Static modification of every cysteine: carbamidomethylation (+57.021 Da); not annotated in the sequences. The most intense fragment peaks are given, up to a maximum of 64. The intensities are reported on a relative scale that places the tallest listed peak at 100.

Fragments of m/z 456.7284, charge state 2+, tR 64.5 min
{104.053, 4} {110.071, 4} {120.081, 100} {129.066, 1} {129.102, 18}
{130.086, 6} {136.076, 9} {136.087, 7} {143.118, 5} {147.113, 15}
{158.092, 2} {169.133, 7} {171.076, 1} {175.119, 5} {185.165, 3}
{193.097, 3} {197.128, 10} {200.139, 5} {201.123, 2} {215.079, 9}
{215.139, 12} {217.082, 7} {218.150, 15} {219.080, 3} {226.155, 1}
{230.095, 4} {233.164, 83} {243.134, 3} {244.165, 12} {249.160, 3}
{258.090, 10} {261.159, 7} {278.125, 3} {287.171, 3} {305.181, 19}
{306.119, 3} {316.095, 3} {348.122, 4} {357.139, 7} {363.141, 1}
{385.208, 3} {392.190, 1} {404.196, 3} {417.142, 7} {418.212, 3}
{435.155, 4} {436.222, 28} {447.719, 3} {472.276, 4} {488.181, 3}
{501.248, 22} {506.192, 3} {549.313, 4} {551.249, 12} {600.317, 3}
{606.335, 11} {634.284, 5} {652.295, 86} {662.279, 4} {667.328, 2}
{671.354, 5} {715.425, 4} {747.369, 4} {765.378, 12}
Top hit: FITDMSAK (0.99)
Elemental formula: C40H65N9O13S | Explained intensity: 72% | Bonds covered: 7 of 7 | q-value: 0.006 | Residues the ladder does not order: none
Matched peaks:
{104.053, 4}[Imm-M] {110.071, 4}[n/a] {120.081, 100}[Imm-F] {129.066, 1}[n/a] {129.102, 18}[y1-H2O+]
{130.086, 6}[y1-NH3+] {136.076, 9}[n/a] {136.087, 7}[n/a] {143.118, 5}[n/a] {147.113, 15}[y1+]
{158.092, 2}[n/a] {169.133, 7}[n/a] {171.076, 1}[n/a] {175.119, 5}[n/a] {185.165, 3}[n/a]
{193.097, 3}[n/a] {197.128, 10}[internal IT-H2O] {200.139, 5}[y2-H2O+] {201.123, 2}[y2-NH3+] {215.079, 9}[n/a]
{215.139, 12}[internal IT] {217.082, 7}[internal TD] {218.150, 15}[y2+] {219.080, 3}[internal MS] {226.155, 1}[n/a]
{230.095, 4}[n/a] {233.164, 83}[a2+] {243.134, 3}[n/a] {244.165, 12}[n/a] {249.160, 3}[n/a]
{258.090, 10}[n/a] {261.159, 7}[b2+] {278.125, 3}[n/a] {287.171, 3}[y3-H2O+] {305.181, 19}[y3+]
{306.119, 3}[n/a] {316.095, 3}[n/a] {348.122, 4}[internal TDM] {357.139, 7}[n/a] {363.141, 1}[n/a]
{385.208, 3}[n/a] {392.190, 1}[n/a] {404.196, 3}[n/a] {417.142, 7}[n/a] {418.212, 3}[y4-H2O+]
{435.155, 4}[internal TDMS] {436.222, 28}[y4+] {447.719, 3}[p-H2O++] {472.276, 4}[n/a] {488.181, 3}[n/a]
{501.248, 22}[n/a] {506.192, 3}[n/a] {549.313, 4}[n/a] {551.249, 12}[y5+] {600.317, 3}[n/a]
{606.335, 11}[n/a] {634.284, 5}[y6-H2O+] {652.295, 86}[y6+] {662.279, 4}[n/a] {667.328, 2}[n/a]
{671.354, 5}[n/a] {715.425, 4}[n/a] {747.369, 4}[y7-H2O+] {765.378, 12}[y7+]

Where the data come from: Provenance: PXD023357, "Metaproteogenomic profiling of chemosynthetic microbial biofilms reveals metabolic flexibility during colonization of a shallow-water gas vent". Sample details: organism: microbial mat metagenome (Epsilon- and Gammaproteobacteria); material: filamentous microbial biofilm; setting: shallow-water marine gas vent, about 3 m depth; extract: total protein, Laemmli buffer and urea, in-gel trypsin digest; method: label-free nanoLC-MS/MS, C18, Q Exactive HF, data-dependent acquisition. The protease here was trypsin.